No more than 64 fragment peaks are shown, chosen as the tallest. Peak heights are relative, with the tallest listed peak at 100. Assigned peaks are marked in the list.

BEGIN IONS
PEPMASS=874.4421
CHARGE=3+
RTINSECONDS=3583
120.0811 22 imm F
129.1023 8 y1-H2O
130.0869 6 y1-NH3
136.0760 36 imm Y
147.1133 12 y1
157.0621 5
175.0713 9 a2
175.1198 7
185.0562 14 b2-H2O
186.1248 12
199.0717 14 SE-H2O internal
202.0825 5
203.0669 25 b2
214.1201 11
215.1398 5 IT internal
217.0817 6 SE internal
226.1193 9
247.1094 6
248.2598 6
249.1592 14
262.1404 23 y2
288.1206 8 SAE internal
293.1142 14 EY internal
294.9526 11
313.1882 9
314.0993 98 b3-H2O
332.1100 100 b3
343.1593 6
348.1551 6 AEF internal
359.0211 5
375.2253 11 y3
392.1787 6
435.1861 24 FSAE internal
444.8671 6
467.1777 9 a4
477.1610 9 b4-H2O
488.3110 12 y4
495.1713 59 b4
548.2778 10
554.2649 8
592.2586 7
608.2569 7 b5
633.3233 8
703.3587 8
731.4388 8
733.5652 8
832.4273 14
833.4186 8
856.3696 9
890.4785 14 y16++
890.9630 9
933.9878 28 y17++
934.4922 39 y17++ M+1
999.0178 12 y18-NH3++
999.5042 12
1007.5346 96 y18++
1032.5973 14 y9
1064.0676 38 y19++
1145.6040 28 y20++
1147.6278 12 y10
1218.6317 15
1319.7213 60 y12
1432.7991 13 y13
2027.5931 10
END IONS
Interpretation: DSEYIFSAEFITADSSKELLIDK
Match confidence: near certain, 99%
Mods: none
Formula: C118H181N25O42
Calculated monoisotopic mass: 2620.2796 Da
Precursor mass error: +9.5 ppm
Share of listed intensity explained: 78%
Bond coverage: 14 of 22
Protein match: mRNA cap guanine-N(7) methyltransferase (RNMT, O43148)
Protein positions: 248-270
Protein's organism: Homo sapiens
Order taken from the database: D1-S2, A8-F10, T12-A13, S15-L19

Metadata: The sample was prepared from Homo sapiens. Proteins were subjected to digestion with trypsin. The data were collected using HCD fragmentation.